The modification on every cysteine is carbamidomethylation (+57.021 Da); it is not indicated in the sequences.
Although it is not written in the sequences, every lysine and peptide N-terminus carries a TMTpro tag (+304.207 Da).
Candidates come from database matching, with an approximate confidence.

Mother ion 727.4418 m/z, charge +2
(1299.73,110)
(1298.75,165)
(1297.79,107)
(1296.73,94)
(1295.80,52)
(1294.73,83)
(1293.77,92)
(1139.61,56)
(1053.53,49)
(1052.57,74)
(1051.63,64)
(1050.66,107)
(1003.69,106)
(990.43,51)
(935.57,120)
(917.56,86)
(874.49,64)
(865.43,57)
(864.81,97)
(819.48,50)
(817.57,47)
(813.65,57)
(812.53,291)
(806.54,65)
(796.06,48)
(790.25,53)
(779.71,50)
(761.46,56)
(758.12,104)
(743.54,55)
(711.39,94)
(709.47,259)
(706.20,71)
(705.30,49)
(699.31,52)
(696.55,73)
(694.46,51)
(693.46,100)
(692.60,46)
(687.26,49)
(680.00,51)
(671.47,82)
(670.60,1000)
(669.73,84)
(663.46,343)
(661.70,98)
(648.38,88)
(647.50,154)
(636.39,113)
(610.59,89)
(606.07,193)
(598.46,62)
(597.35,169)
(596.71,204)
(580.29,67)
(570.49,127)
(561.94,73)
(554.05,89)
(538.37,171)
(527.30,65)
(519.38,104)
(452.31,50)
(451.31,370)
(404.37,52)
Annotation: y1 at 451.31; y2 at 580.29; y3 at 693.46; y4 at 806.54; y5 at 935.57; y6 at 1050.66; b1 at 404.37; b2 at 519.38; b3 at 648.38; b4 at 761.46; b5 at 874.49; b6 at 1003.69; y5-18 at 917.56; b4-18 at 743.54; y1 isotope at 452.31; y3 isotope at 694.46; y6 isotope at 1051.63
Sequence: VDELLEK (prob. 99%)
Mods: only the fixed ones; Elemental formula: C53[13C]14H114N10[15N]4O20; Share of listed intensity explained: 22%; Protein match: Cytosolic 5'-nucleotidase 3A (NT5C3A, Q9H0P0); Organism: Homo sapiens; Neutral mass: 1452.869 Da; Residues the ladder does not order: none

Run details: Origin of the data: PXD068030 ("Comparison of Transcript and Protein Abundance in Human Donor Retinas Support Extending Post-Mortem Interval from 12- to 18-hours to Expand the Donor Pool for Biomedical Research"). The sample material stems from Homo sapiens. Retina punches were lysed in SDS/TEAB by bead beating and sonication, then S-Trap trypsin digested and TMTpro 16-plex labelled. The mixture was split into 20 online high-pH fractions, then run on low-pH 140-min RP LC on an Orbitrap Eclipse with SPS-MS3. Sample conditions: material: retina (macular punch inferior to fovea); mixed in multiplex: post-mortem interval 12 h and 18 h, 7 donors; fraction: high pH fraction 27% acetonitrile. For digestion, trypsin was used. Recorded with CID fragmentation (instrument: Orbitrap Eclipse). Fragments were measured at unit resolution, so match them within 0.5 m/z.